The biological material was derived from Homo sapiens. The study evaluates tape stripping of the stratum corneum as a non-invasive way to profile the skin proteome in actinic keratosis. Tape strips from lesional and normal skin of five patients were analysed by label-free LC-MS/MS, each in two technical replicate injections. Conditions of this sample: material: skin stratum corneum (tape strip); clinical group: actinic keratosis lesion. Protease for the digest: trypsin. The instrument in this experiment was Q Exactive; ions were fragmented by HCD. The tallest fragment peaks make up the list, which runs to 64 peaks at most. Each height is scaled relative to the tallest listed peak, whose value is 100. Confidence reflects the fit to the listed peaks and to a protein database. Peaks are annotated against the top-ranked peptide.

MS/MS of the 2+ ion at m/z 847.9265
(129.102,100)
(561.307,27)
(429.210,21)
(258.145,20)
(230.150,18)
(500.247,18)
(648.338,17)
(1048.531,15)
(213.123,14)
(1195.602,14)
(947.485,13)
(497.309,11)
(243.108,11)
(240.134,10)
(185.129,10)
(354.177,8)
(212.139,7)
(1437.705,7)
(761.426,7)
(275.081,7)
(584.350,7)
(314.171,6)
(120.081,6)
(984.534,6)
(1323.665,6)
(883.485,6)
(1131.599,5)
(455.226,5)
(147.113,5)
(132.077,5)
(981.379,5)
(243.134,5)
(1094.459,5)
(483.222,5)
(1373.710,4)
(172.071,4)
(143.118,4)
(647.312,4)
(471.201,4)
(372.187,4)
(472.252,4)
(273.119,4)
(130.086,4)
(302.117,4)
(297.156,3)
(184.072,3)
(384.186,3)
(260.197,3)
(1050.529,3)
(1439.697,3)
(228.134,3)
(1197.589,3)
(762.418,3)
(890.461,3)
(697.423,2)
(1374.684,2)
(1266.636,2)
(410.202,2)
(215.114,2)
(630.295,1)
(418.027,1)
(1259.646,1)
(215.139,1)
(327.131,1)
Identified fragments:
- y1 +K, 147.11
- y2 +I, 260.20
- y5 +PGM[Oxidation], 561.31
- y6 +S, 648.34
- y7 +I, 761.43
- y8 +E, 890.46
- y9 +G, 947.49
- y10 +T, 1048.53
- y11 +F, 1195.60
- y12 +A, 1266.64
- y13 +G, 1323.67
- y14 +N, 1437.71
- b2 +[Carbamidomethyl]-VT, 258.15
- b3 +N, 372.19
- b4 +G, 429.21
- b5 +A, 500.25
- b6 +F, 647.31
- y1-NH3, 130.09
- y5-CH4SO, 497.31
- y7-CH4SO, 697.42
- y9-CH4SO, 883.49
- y10-CH4SO, 984.53
- y11-CH4SO, 1131.60
- y14-CH4SO, 1373.71
- b2-H2O, 240.13
- b3-H2O, 354.18
- b5-NH3, 483.22
- a1, 129.10
- a2, 230.15
- a5, 472.25
- int. NG, 172.07
- int. EI-CO, 215.14
- int. NGA, 243.11
- int. EI, 243.13
- int. TNG, 273.12
- int. PGM[Oxidation], 302.12
- imm. F, 120.08
Assignment: [Carbamidomethyl]-VTNGAFTGEISPGM[Oxidation]IK 0.65